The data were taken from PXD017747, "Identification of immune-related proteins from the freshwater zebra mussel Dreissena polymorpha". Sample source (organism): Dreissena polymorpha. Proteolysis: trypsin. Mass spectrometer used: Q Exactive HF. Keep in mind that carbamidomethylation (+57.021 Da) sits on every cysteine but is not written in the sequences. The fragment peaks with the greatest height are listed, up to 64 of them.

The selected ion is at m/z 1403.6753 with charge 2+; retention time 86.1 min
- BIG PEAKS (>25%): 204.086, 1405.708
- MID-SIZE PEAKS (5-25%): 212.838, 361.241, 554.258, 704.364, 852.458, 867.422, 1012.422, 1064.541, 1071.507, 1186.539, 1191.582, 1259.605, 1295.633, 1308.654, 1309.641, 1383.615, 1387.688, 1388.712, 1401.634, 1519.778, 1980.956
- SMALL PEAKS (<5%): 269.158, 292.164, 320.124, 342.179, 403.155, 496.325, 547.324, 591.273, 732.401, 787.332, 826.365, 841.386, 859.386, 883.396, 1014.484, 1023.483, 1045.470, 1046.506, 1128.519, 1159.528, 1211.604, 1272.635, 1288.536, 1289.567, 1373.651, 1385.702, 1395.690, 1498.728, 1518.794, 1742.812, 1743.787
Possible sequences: {"SQ[+0.9840]NGFYKGEFELPPFPDFGTWTIK": "55%", "SQN[+0.9840]GFYKGEFELPPFPDFGTWTIK": "40%"}
Source protein: Uncharacterized protein (DPMN_187041, A0A9D4I8P9); Residues: 187-210
Ions assigned (best match): 361.241 y3, 547.324 y4, 852.458 y7, 1064.541 y9, 1211.604 y10, 1308.654 y11, 1405.708 y12, 1518.794 y13, 1980.956 y17, 1295.633 y22(2+), 826.365 b7, 883.396 b8, 1012.422 b9, 1159.528 b10, 1288.536 b11, 1401.634 b12, 1742.812 b15, 1387.688 y12-18, 1388.712 y12-17, 1046.506 y18-17(2+), 1383.615 b12-18, 292.164 int(YK), 320.124 int(DFG), 342.179 int(PPF), 554.258 int(PPFPD)